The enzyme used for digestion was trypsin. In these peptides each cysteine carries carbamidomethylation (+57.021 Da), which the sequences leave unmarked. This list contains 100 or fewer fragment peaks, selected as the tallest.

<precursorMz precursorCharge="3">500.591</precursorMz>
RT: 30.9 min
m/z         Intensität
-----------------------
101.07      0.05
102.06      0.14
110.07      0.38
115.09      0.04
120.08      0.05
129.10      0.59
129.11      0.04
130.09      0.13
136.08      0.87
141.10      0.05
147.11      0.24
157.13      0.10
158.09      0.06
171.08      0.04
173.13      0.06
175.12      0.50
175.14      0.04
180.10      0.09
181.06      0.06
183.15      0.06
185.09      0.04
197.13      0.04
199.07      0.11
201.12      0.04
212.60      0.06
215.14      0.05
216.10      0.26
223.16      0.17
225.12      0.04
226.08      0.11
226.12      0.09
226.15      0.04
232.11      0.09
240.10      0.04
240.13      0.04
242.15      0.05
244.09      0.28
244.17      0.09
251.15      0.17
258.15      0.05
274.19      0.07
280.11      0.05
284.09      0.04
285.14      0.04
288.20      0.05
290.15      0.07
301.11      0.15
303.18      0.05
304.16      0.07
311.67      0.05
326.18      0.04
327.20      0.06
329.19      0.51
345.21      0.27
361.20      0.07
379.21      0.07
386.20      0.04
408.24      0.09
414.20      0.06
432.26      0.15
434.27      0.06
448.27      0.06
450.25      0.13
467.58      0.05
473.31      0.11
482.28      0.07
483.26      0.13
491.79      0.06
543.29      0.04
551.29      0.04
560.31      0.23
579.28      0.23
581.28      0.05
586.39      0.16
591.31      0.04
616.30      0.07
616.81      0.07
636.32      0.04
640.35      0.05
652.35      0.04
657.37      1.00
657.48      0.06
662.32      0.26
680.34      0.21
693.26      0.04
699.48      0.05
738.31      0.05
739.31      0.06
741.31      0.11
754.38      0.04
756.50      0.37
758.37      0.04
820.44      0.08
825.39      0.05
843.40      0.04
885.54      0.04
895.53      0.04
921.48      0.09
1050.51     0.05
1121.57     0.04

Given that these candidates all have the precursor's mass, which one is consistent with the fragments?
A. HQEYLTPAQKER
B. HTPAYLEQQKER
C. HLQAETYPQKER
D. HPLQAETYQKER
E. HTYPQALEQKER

C.

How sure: 0.99
Peak identities: 101.07 -> Imm-Q, 102.06 -> Imm-E, 110.07 -> Imm-H, 129.11 -> Imm-R, 136.08 -> Imm-Y, 158.09 -> y1-NH3, 175.12 -> y1, 223.16 -> a2, 226.12 -> int PQ, 240.13 -> int KE-H2O, 242.15 -> int LQ, 251.15 -> b2, 258.15 -> int KE, 290.15 -> b5^2, 304.16 -> y2, 329.19 -> y5^2, 361.20 -> b3-H2O, 379.21 -> b3, 386.20 -> int QKE, 432.26 -> y3, 450.25 -> b4, 543.29 -> y4-NH3, 551.29 -> a5, 560.31 -> y4, 579.28 -> b5, 616.30 -> y10-H2O^2, 616.81 -> y10-NH3^2, 640.35 -> y5-NH3, 657.37 -> y5, 662.32 -> b6-H2O, 680.34 -> b6, 820.44 -> y6, 825.39 -> b7-H2O, 843.40 -> b7, 921.48 -> y7, 1050.51 -> y8, 1121.57 -> y9
Probably mixed in: NEGIIKPTK, charge 2, m/z 500.29; its peaks: 147.11 -> y1, 244.09 -> b2, 301.11 -> b3, 345.21 -> y3, 473.31 -> y4, 586.39 -> y5, 699.48 -> y6, 756.50 -> y7, 885.54 -> y8